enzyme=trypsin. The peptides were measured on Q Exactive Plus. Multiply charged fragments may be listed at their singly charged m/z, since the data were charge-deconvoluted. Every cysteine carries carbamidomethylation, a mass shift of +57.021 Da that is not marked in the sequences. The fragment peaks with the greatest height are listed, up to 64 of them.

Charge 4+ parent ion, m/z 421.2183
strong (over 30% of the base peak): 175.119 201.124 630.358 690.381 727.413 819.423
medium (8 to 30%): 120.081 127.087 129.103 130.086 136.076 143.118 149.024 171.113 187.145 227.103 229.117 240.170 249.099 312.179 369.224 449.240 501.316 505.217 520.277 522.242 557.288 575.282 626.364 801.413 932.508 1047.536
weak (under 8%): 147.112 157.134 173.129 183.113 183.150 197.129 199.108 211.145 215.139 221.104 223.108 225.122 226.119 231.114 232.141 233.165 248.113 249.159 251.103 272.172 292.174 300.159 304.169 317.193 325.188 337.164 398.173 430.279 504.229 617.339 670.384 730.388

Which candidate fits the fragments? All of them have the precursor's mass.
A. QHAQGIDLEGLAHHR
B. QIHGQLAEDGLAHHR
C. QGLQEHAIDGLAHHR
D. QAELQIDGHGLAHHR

A (QHAQGIDLEGLAHHR). Matched b and y ions stand at 11 for A, 6 for B, 6 for C and 6 for D.

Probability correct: 99%
Fragment ions: 175.119: y1, 312.179: y2, 449.240: y3, 225.122: y3++, 520.277: y4, 690.381: y6, 819.423: y7, 932.508: y8, 1047.536: y9, 337.164: b3, 522.242: b5, 801.413: y7-H2O, 248.113: b2-H2O, 249.099: b2-NH3, 504.229: b5-H2O, 505.217: b5-NH3